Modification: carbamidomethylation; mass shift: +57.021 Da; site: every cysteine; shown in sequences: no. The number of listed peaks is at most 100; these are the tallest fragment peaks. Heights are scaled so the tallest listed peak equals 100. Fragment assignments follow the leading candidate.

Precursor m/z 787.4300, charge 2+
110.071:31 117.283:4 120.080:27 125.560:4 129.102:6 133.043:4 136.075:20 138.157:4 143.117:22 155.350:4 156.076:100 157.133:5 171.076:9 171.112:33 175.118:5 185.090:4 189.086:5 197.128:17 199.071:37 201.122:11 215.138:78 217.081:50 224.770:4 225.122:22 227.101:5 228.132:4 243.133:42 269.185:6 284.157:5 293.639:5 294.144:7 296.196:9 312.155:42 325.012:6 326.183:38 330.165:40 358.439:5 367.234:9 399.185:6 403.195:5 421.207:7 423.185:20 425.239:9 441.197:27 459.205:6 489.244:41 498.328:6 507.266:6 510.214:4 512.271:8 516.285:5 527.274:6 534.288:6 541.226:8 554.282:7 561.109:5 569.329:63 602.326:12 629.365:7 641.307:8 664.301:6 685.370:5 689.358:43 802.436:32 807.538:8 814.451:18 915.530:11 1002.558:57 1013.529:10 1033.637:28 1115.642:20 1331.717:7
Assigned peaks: 156.076 y1, 326.183 y3, 489.244 y4, 602.326 y5, 689.358 y6, 802.436 y7, 915.530 y8, 1002.558 y9, 1115.642 y10, 1331.717 y12, 243.133 b2, 330.165 b3, 459.205 b4, 225.122 b2-H2O, 312.155 b3-H2O, 441.197 b4-H2O, 554.282 b5-H2O, 641.307 b6-H2O, 215.138 a2, 143.117 internal-GI-CO, 171.112 internal-GI, 189.086 internal-SE-CO, 199.071 internal-SE-H2O, 201.122 internal-LS, 217.081 internal-SE, 421.207 internal-SLYG, 110.071 immonium H, 136.075 immonium Y
Best candidate: ELSELSLLSLYGIH
Confidence: confident
Modified residues: none
Monoisotopic mass: 1572.8399 Da
Explained intensity: 68%
Backbone bonds with an ion: 11 of 13
Protein match: Prostatic acid phosphatase (ACP3, P15309)
Protein positions: 237-250
Organism: Homo sapiens
Neutral mass: 1572.845 Da

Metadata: The specimen is from Homo sapiens. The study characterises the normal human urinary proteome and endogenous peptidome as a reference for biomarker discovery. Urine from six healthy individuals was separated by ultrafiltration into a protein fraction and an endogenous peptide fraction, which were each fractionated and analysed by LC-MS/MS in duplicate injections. Fragmented by HCD.